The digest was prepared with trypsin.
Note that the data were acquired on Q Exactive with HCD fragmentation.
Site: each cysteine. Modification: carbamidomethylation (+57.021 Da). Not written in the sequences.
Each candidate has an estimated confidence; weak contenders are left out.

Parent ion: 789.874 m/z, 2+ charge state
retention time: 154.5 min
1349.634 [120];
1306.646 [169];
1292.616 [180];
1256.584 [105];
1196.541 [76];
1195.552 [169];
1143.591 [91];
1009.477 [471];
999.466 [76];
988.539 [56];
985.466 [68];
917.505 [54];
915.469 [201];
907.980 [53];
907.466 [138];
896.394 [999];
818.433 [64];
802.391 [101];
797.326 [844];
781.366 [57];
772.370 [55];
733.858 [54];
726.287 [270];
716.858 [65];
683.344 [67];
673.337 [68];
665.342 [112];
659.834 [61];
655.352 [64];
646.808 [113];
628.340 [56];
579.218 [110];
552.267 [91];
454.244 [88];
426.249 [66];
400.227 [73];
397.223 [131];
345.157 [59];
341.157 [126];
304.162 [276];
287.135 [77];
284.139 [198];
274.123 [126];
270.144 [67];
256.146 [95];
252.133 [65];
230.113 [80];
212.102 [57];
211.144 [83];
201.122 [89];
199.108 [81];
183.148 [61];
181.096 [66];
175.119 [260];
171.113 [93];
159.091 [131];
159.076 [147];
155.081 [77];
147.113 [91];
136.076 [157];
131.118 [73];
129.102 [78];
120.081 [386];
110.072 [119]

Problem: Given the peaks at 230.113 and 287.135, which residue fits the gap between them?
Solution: A difference of 57.022 is observed; it matches glycine (G), residue mass 57.021.

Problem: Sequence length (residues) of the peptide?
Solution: Residue count: 14.

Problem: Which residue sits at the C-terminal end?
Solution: R, arginine.

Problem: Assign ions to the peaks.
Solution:
ion	m/z
y1 +R	175.119
y2 +E	304.162
y4 +CD	579.218
y5 +F	726.287
y6 +A	797.326
y7 +V	896.394
y8 +L	1009.477
y9 +W	1195.552
y10 +P	1292.616
y10++	646.808
y11 +G	1349.634
b2 +TG	159.076
b3 +A	230.113
b4 +G	287.135
b7 +PWL	683.344
b3-H2O	212.102
b7-H2O	665.342
a7	655.352
p-NH3++	781.366
internal GP	155.081
internal VA	171.113
internal PW-CO	256.146
internal PW	284.139
internal PWL	397.223
internal GPWL	454.244
F immonium	120.081
W immonium	159.091

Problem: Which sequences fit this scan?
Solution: {"TGAGPWLVAFCDER": "near certain"}

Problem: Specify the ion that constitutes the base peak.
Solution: m/z: 896.394 | Ion: y7 | Description: the last 7 residues (VAFCDER), charge 1+

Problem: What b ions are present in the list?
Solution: b2, b3, b4 and b7.